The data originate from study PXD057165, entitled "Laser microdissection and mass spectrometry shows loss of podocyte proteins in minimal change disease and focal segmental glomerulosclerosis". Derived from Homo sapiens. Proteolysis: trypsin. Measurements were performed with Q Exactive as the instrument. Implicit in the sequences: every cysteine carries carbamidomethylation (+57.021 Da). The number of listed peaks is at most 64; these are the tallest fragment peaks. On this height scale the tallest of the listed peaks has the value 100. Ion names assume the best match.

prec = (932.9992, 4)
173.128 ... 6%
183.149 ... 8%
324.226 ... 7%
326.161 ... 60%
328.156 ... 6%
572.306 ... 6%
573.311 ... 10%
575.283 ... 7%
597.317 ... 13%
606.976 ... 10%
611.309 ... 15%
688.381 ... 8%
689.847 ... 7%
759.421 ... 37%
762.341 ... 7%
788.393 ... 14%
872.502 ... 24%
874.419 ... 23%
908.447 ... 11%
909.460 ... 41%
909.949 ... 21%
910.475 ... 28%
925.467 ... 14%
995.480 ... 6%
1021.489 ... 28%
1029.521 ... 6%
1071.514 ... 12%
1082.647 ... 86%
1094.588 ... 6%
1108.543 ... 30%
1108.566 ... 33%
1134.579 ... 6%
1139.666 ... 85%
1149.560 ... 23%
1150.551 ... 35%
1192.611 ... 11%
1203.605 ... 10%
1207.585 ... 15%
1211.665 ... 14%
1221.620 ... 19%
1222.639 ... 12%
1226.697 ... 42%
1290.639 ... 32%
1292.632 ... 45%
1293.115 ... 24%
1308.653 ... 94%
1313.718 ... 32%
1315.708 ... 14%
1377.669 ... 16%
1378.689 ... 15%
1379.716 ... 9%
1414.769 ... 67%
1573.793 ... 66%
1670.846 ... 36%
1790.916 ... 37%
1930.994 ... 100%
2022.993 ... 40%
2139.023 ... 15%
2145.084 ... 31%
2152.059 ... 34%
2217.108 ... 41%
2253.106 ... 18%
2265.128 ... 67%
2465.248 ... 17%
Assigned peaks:
m/z 688.381: y6
m/z 759.421: y7 +A
m/z 872.502: y8 +L
m/z 1082.647: y10 +PI
m/z 1139.666: y11 +G
m/z 1226.697: y12 +S
m/z 1313.718: y13 +S
m/z 1414.769: y14 +T
m/z 1108.543: b11
m/z 1221.620: b12 +I
m/z 611.309: b12^2+
m/z 1308.653: b13 +S
m/z 1573.793: b16 +PPA
m/z 1670.846: b17 +P
m/z 909.460: b18^2+ +F
m/z 1930.994: b19 +L
m/z 2145.084: b21 +VD
m/z 1108.566: b22^2+ +A
m/z 1203.605: b12-18
m/z 1290.639: b13-18
m/z 324.226: int. PIL
m/z 572.306: int. PFLVD
Candidates, best first: {"EGHGNKDGISLISPPAPFLVDAVTSSGPILAEEAVLK": 0.90}
PTMs: none | Chemical formula: C167H270N42O54 | Calculated mass: 3727.9673 Da | Error: +0.1 ppm | Bond coverage: 17 of 36 | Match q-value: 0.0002 | Neutral mass: 3727.968 Da | Order not fixed by the main ion series: E1-L11, P14-A16, V20-D21, P28-I29, E32-K37